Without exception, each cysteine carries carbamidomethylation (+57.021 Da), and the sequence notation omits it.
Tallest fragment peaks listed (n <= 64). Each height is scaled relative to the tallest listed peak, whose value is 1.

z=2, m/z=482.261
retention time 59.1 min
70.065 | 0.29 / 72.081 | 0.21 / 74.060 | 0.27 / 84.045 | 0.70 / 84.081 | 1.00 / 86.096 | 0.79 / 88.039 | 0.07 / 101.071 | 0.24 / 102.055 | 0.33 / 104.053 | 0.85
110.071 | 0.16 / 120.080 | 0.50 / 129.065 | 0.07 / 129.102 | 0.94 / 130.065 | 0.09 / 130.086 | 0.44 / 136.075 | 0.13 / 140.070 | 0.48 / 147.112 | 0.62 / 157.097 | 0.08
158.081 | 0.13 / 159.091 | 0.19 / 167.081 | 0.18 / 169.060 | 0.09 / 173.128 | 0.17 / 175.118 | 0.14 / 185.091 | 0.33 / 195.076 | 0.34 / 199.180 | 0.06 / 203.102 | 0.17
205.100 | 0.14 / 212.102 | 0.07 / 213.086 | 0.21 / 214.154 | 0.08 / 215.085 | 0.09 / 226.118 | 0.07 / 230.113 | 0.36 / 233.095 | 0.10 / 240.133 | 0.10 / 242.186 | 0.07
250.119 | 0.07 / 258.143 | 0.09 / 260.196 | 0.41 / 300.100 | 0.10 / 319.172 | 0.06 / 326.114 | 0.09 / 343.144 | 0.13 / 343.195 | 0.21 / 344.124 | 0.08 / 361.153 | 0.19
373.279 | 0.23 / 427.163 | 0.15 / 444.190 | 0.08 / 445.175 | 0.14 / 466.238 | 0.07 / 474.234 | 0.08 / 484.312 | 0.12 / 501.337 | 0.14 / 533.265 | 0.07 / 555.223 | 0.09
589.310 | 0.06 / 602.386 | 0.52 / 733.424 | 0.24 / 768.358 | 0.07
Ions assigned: y1 +K 147.112, y2 +L 260.196, y3 +I 373.279, y4 +Q 501.337, y5 +T 602.386, y6 +M 733.424, y1-H2O 129.102, y1-NH3 130.086, y2-H2O 242.186, y4-NH3 484.312, b2-H2O 213.086, b3-H2O 344.124, b4-H2O 445.175, a1 102.055, a2 203.102, MTQ-H2O internal 343.144, TQI internal 343.195, MTQ internal 361.153, MTQI internal 474.234, immonium T 74.060, immonium E-H2O 84.045, immonium K-NH3 84.081, immonium L/I 86.096, immonium Q 101.071, immonium M 104.053
Putative peptide: ETMTQILK, 99%
Calculated monoisotopic mass: 962.5107 Da
Explained intensity: 62%
Bond coverage: 6 of 7
From protein: non-specific serine/threonine protein kinase (MEDL_26216, A0A8S3RZG8)
Order taken from the database: E1-T2

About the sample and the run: The analysed material came from Mytilus edulis. Experimental condition: material: digestive gland mitochondria; extract: phosphoprotein enrichment; treatment: hypoxia-reoxygenation (10 min anoxia, 15 min reoxygenation). Proteins were proteolysed with trypsin. The peptides were measured on Q Exactive.